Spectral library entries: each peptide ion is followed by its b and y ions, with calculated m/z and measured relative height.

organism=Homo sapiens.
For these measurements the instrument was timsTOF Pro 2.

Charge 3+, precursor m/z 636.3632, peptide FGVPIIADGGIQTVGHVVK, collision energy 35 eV
[482.309,29] y4+; [539.330,100] y5+; [605.333,40] y12++; [627.386,58] b6+; [638.398,8] y6+
[640.852,45] y13++; [739.446,30] y7+; [802.462,13] y16++; [867.505,35] y8+; [1037.610,7] y10+
[1094.632,7] y11+; [1209.659,37] y12+; [1280.696,31] y13+

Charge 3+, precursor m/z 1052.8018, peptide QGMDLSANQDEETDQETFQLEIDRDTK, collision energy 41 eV
[317.128,15] b3+; [432.155,54] b4+; [519.289,37] y4+; [545.239,59] b5+; [632.271,75] b6+
[632.830,40] y10++; [634.315,41] y5+; [683.354,65] y11++; [876.442,15] y7+; [919.942,88] y15++
[989.526,32] y8+; [1106.498,100] y18++; [1170.527,15] y19++; [1227.549,53] y20++; [1263.067,51] y21++
[1306.583,32] y22++; [1318.522,71] b12+; [1363.125,56] y23++; [1420.639,16] y24++

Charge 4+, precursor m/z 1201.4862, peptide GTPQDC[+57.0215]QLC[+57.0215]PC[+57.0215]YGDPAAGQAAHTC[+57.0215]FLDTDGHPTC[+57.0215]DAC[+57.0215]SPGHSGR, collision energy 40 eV
[499.215,69] b5+; [787.304,55] b7+; [798.326,36] y15++; [900.388,50] b8+; [928.405,12] y9+
[1060.419,12] b9+; [1203.463,100] y11+; [1293.021,47] y23++

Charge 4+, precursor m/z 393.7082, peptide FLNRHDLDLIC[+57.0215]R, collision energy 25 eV
[334.685,46] b5++; [335.150,100] y2+; [375.203,26] b3+; [392.198,70] b6++; [448.234,12] y3+
[506.254,54] b8++; [531.304,12] b4+; [656.333,28] y10++; [668.363,13] b5+; [676.345,61] y5+
[783.390,61] b6+; [1011.501,13] b8+

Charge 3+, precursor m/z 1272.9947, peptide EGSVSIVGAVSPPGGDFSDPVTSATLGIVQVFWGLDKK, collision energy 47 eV
[666.887,75] y11++; [672.356,45] b7+; [729.378,30] b8+; [746.420,30] y6+; [800.415,34] b9+
[899.483,74] b10+; [932.022,56] y17++; [986.515,100] b11+; [1030.083,29] y19++; [1219.683,57] y10+
[1389.789,45] y12+; [1416.234,49] y27++; [1459.750,14] y28++; [1509.285,31] y29++; [1573.314,45] y31++
[1622.848,26] y32++

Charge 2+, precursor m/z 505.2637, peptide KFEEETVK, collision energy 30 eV
[246.181,100] y2+; [347.229,44] y3+; [476.271,55] y4+; [534.256,54] b4+; [605.314,55] y5+
[663.298,22] b5+; [734.357,73] y6+; [764.346,22] b6+; [863.415,9] b7+; [881.425,63] y7+

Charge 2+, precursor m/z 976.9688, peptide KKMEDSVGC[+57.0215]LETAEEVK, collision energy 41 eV
[504.266,23] y4+; [575.304,18] y5+; [632.307,60] b5+; [676.351,37] y6+; [719.339,96] b6+
[818.408,89] b7+; [1135.530,19] y10+; [1148.544,79] b10+; [1277.586,21] b11+; [1321.630,23] y12+
[1378.634,100] b12+; [1436.657,35] y13+; [1696.740,46] y15+

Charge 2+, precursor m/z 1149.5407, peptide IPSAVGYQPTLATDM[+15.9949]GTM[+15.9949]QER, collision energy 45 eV
[369.213,78] b4+; [468.282,47] b5+; [525.303,90] b6+; [579.255,44] y4+; [688.366,19] b7+
[816.425,100] b8+; [1171.472,39] y10+; [1482.656,19] y13+

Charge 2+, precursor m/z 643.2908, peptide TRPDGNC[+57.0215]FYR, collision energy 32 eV
[258.156,32] b2+; [470.236,61] b4+; [645.281,83] y4+; [816.346,100] y6+; [931.373,35] y7+
[948.399,29] b8+; [1028.425,77] y8+